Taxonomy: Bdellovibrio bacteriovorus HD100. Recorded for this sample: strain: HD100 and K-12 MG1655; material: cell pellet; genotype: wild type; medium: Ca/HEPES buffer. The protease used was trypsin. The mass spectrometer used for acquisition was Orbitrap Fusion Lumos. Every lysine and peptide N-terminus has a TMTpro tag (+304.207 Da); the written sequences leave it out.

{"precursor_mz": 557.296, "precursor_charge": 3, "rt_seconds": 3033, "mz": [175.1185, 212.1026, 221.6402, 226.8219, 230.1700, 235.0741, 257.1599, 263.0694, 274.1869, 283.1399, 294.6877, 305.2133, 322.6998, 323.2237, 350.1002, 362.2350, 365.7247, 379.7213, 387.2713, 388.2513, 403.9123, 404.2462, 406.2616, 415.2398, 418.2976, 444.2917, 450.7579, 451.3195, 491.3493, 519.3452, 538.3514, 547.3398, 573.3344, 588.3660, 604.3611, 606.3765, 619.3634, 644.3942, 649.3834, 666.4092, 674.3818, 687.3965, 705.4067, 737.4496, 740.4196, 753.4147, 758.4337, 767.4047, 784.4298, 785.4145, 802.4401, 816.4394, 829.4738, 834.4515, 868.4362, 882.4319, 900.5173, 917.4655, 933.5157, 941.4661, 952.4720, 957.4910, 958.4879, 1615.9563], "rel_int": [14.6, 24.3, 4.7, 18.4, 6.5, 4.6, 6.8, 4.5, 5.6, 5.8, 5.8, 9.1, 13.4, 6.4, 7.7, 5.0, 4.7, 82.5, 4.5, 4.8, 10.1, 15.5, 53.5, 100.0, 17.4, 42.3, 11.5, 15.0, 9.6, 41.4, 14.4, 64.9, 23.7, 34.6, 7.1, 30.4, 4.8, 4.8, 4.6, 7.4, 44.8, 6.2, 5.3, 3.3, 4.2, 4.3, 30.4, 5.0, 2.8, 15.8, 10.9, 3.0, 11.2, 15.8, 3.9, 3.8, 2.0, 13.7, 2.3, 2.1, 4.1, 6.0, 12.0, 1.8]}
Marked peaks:
mz,ion
406.2616,b1+
674.3818,y6+
444.2917,y4+
519.3452,b2+
588.3660,b3-H2O+
606.3765,b3+
573.3344,y5+
785.4145,y7-NH3+
175.1185,y1+
917.4655,y8+
802.4401,y7+
491.3493,a2+
305.2133,cleaved tag
350.1002,internal-SM(ox)D
257.1599,y2-NH3+
274.1869,y2+
387.2713,y3+
753.4147,b4+
868.4362,b5+
784.4298,y7-H2O+
Sequences that fit:
* TISM(ox)DQTEGLVR [99%]
Modified residues: oxidation on M4 | Molecular formula: C63[13C]7H121N17[15N]2O25S | Monoisotopic mass: 1668.8677 Da | Matched intensity: 39% | Bonds covered: 11 of 11 | Source protein: ATP synthase subunit beta (atpD, Q6MGM7) | Residues: 59-70